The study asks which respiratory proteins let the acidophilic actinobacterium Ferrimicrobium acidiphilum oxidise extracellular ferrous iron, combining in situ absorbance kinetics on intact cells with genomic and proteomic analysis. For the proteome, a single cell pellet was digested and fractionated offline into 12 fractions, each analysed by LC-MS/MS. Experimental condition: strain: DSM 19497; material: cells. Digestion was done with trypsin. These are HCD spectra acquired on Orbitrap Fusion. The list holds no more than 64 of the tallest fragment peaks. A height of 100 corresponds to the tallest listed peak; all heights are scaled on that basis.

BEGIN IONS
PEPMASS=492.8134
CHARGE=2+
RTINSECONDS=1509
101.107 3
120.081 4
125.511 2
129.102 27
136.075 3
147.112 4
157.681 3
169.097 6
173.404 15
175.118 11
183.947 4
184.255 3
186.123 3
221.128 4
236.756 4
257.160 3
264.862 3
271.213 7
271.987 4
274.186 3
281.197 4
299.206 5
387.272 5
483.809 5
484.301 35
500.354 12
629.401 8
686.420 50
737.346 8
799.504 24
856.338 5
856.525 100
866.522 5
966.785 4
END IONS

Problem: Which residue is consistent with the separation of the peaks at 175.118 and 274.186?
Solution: The distance between the peaks is 99.068, which fits the residue mass of valine (V), 99.068.

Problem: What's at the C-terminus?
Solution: That is arginine (R).

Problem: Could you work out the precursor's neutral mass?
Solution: 983.612 Da, from (m/z − 1.00728) × 2.

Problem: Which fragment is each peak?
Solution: y1 (175.118), y2 (274.186), y3 (387.272), y4 (500.354), y5 (629.401), y6 (686.420), y7 (799.504), y8 (856.525), b2 (186.123), b3 (299.206), y2-NH3 (257.160), b2-NH3 (169.097), b3-H2O (281.197), a1 (101.107), a3 (271.213), precursor-H2O++ (483.809), precursor-NH3++ (484.301)

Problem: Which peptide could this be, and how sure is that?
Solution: KGIGELIVR
Probability correct: 0.99
Close rivals: none

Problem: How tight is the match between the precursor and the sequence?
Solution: The error is -0.5 ppm, given a calculated m/z of 492.8137.

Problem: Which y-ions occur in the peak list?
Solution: y1, y2, y3, y4, y5, y6, y7 and y8.

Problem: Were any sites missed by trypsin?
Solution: The peptide has 1, after K1.